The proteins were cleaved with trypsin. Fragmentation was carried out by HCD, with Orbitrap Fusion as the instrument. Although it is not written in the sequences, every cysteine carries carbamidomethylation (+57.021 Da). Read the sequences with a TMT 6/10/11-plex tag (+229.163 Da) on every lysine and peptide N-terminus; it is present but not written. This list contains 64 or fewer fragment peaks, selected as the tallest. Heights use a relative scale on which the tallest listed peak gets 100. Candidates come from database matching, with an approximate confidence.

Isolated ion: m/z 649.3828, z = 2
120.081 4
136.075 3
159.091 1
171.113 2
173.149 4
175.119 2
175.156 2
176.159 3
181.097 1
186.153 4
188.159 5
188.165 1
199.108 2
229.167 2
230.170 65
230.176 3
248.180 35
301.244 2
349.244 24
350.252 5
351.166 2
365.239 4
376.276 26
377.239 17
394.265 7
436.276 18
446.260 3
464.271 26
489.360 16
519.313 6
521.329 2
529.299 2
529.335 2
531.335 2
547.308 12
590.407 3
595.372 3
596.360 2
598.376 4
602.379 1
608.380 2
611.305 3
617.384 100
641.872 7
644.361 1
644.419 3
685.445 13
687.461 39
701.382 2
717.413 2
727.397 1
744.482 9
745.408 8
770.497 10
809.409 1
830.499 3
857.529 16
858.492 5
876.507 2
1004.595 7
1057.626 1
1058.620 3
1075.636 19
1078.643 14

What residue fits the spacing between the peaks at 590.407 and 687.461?
The spacing comes out at 97.054. That corresponds to proline (P), residue mass 97.053.

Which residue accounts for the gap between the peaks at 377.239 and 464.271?
The peaks are 87.032 apart, matching serine (S) with residue mass 87.032.

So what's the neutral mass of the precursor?
1296.751 Da, from (m/z − 1.00728) × 2.

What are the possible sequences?
FSM(+15.99)PTLK
Conf.: 99%

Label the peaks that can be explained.
120.081: Imm-F | 230.170: tag ion | 349.244: a1+ | 376.276: y1+ | 377.239: b1+ | 436.276: a2+ | 446.260: b2-H2O+ | 464.271: b2+ | 489.360: y2+ | 547.308: b3-CH4SO+ | 590.407: y3+ | 611.305: b3+ | 617.384: parent-CH4SO++ | 644.361: b4-CH4SO+ | 687.461: y4+ | 745.408: b5-CH4SO+ | 770.497: y5-CH4SO+ | 809.409: b5+ | 857.529: y6-CH4SO+ | 858.492: b6-CH4SO+

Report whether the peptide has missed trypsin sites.
No site was missed.

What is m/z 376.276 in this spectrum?
It is y1+ at m/z 376.276: the last residue (K), charge 1+.